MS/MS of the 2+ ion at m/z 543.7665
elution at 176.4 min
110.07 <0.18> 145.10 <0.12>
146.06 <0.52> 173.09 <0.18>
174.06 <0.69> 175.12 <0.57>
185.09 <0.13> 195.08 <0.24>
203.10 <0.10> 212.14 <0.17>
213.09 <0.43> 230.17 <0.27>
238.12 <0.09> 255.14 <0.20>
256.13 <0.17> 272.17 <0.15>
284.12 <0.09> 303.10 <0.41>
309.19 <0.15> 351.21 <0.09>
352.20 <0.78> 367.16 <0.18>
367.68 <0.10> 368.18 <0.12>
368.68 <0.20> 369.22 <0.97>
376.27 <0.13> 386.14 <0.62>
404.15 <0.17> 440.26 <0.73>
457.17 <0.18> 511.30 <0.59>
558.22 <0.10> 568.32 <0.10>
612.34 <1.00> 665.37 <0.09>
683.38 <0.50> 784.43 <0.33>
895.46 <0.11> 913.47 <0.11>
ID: [Acetyl]-METATAAPPR (prob. 99%)
Mods: acetylation on the N-terminus
Chemical formula: C45H75N13O16S
Monoisotopic mass: 1085.5175 Da
Mass error: +0.8 ppm
Bond coverage: 9 of 9
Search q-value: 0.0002
Protein: UspA domain-containing protein (CHLRE_03g211521v5, A0A2K3DZW6)
Location: 1-10
Protein's organism: Chlamydomonas reinhardtii
Order taken from the database: none
Fragment ions:
145.10: internal TA-CO
146.06: a1+
173.09: internal TA
174.06: b1+
175.12: y1+
255.14: y2-NH3+
272.17: y2+
303.10: b2+
351.21: y3-H2O+
352.20: y3-NH3+
369.22: y3+
386.14: b3-H2O+
404.15: b3+
440.26: y4+
457.17: b4-H2O+
511.30: y5+
558.22: b5-H2O+
612.34: y6+
665.37: y7-H2O+
683.38: y7+
784.43: y8+
895.46: y9-H2O+
913.47: y9+

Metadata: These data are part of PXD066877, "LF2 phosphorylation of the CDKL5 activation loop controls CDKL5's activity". The origin of the sample is Chlamydomonas reinhardtii. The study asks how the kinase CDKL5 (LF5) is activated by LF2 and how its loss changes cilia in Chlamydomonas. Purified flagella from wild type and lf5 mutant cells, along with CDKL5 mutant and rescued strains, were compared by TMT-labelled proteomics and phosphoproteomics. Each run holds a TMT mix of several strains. The peptides result from digestion with trypsin. Ion dissociation was performed by HCD.